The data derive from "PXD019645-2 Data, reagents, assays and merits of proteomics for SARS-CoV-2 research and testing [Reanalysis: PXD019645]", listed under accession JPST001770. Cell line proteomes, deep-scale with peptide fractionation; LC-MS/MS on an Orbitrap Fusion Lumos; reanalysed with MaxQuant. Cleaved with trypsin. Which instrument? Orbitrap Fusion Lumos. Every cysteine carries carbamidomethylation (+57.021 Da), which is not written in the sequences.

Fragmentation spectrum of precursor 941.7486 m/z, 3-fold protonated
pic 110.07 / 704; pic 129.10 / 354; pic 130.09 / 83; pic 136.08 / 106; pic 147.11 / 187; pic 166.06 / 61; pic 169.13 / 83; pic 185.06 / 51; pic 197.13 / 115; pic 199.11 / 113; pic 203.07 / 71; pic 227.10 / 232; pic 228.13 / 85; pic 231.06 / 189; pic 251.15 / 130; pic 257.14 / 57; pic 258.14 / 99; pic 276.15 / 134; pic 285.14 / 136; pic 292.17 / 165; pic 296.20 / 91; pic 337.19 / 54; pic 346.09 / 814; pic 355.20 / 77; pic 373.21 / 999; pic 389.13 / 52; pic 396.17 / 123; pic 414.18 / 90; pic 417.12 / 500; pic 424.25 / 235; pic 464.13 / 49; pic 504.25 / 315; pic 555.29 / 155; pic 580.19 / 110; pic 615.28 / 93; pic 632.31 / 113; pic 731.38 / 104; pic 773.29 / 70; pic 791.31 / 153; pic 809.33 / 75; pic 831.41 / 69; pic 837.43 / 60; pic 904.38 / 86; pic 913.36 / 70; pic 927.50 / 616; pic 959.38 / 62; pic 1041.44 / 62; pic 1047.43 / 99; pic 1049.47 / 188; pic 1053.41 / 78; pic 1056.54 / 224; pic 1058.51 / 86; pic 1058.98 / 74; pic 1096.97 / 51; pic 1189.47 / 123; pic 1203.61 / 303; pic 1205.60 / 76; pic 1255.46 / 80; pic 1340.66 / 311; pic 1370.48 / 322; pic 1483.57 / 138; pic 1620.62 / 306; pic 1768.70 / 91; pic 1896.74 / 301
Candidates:
* DDDAYKTEDSDDIHFEPVVQMPEK, confident
Modified residues: none; Chemical formula: C121H179N29O47S; Theoretical neutral mass: 2822.2229 Da; Backbone bonds with an ion: 17 of 23; Order taken from the database: K6-T7, E8-D9, S10-D11, P17-V19
Assigned peaks: 147.11 = y_1, 276.15 = y_2, 373.21 = y_3, 504.25 = y_4, 632.31 = y_5, 927.50 = y_8, 1056.54 = y_9, 1203.61 = y_10, 1340.66 = y_11, 231.06 = b_2, 346.09 = b_3, 417.12 = b_4, 580.19 = b_5, 809.33 = b_7, 1053.41 = b_9, 1255.46 = b_11, 1370.48 = b_12, 1483.57 = b_13, 1620.62 = b_14, 1896.74 = b_16, 129.10 = y_1-H2O, 130.09 = y_1-NH3, 258.14 = y_2-H2O, 355.20 = y_3-H2O, 615.28 = y_5-NH3, 1049.47 = y_18-H2O++, 396.17 = b_7-H2O++, 203.07 = a_2, 389.13 = a_4, 169.13 = internal PV-CO, 197.13 = internal PV, 199.11 = internal EP-CO, 227.10 = internal EP, 228.13 = internal VQ, 251.15 = internal IH, 257.14 = internal HF-CO, 285.14 = internal HF, 292.17 = internal YK, 296.20 = internal PVV, 414.18 = internal HFE, 424.25 = internal PVVQ, 555.29 = internal PVVQM, 110.07 = imm. H, 136.08 = imm. Y